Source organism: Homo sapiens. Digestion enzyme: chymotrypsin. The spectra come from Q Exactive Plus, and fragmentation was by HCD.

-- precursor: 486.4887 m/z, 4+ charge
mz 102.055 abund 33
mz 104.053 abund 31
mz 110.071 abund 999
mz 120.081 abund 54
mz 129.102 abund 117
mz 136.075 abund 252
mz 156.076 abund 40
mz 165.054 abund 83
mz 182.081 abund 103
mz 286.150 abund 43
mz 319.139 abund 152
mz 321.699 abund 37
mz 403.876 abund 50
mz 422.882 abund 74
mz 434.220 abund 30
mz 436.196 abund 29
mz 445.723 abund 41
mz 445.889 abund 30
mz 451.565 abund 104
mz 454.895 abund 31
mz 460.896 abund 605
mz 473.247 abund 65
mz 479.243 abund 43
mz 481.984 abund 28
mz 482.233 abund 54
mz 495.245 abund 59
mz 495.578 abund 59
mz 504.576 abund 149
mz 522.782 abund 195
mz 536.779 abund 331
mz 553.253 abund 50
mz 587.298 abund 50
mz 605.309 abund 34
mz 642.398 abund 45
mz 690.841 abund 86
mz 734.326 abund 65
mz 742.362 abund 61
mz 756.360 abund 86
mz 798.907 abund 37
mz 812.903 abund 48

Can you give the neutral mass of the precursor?
Evaluating 4 × (m/z − 1.00728) gives 1941.926 Da.

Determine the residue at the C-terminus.
Tyrosine (Y).

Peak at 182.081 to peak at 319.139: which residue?
Delta = 137.058; match: histidine (H) (residue mass 137.059).

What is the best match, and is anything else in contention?
ERERPAYAVHGNMLHY, firm, 99%

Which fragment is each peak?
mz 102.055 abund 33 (a1)
mz 104.053 abund 31 (imm. M)
mz 110.071 abund 999 (imm. H)
mz 120.081 abund 54 (none)
mz 129.102 abund 117 (none)
mz 136.075 abund 252 (imm. Y)
mz 156.076 abund 40 (none)
mz 165.054 abund 83 (none)
mz 182.081 abund 103 (y1)
mz 286.150 abund 43 (b2)
mz 319.139 abund 152 (y2)
mz 321.699 abund 37 (none)
mz 403.876 abund 50 (b10^3)
mz 422.882 abund 74 (b11^3)
mz 434.220 abund 30 (none)
mz 436.196 abund 29 (y7^2)
mz 445.723 abund 41 (none)
mz 445.889 abund 30 (none)
mz 451.565 abund 104 (none)
mz 454.895 abund 31 (none)
mz 460.896 abund 605 (b12^3)
mz 473.247 abund 65 (none)
mz 479.243 abund 43 (none)
mz 481.984 abund 28 (precursor-H2O^4)
mz 482.233 abund 54 (precursor-NH3^4)
mz 495.245 abund 59 (none)
mz 495.578 abund 59 (none)
mz 504.576 abund 149 (b13^3)
mz 522.782 abund 195 (none)
mz 536.779 abund 331 (b9^2)
mz 553.253 abund 50 (none)
mz 587.298 abund 50 (none)
mz 605.309 abund 34 (b10^2)
mz 642.398 abund 45 (none)
mz 690.841 abund 86 (b12^2)
mz 734.326 abund 65 (y6)
mz 742.362 abund 61 (none)
mz 756.360 abund 86 (b13^2)
mz 798.907 abund 37 (none)
mz 812.903 abund 48 (b14^2)